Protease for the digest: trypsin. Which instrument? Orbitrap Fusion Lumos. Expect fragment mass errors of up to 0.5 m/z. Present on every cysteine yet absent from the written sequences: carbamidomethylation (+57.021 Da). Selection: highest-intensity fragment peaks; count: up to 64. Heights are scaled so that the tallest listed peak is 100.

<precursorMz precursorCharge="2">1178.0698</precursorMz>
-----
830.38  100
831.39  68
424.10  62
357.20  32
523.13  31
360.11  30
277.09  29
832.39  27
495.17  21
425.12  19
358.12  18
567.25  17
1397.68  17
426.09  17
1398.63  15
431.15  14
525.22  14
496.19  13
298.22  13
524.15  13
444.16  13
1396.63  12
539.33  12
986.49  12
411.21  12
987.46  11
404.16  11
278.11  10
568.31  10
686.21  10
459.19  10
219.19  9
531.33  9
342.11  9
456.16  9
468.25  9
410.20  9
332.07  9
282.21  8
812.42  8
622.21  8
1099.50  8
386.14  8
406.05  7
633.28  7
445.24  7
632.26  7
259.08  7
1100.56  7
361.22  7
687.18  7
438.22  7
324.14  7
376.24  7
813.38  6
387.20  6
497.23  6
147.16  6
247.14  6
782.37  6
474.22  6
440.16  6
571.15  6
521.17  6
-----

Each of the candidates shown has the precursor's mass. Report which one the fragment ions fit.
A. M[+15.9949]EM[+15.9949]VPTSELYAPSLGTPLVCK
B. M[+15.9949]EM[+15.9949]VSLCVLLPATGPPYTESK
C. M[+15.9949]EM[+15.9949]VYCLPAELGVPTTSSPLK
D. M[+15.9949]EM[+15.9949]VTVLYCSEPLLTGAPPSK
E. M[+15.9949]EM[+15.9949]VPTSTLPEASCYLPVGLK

C (M[+15.9949]EM[+15.9949]VYCLPAELGVPTTSSPLK). b and y ions matched to peaks: 5 for A, 5 for B, 13 for C, 4 for D and 4 for E.

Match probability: 99%
Ions assigned: y1+ at 147.16, b2-H2O+ at 259.08, b2+ at 277.09, y3+ at 357.20, b3-H2O+ at 406.05, b3+ at 424.10, b3+ M+1 at 425.12, y4+ at 444.16, a4+ at 495.17, b4+ at 523.13, b4+ M+1 at 524.15, y5+ at 531.33, y6+ at 632.26, b5+ at 686.21, y8-H2O+ at 812.42, y8+ at 830.38, y8+ M+1 at 831.39, y10+ at 986.49, y14+ at 1396.63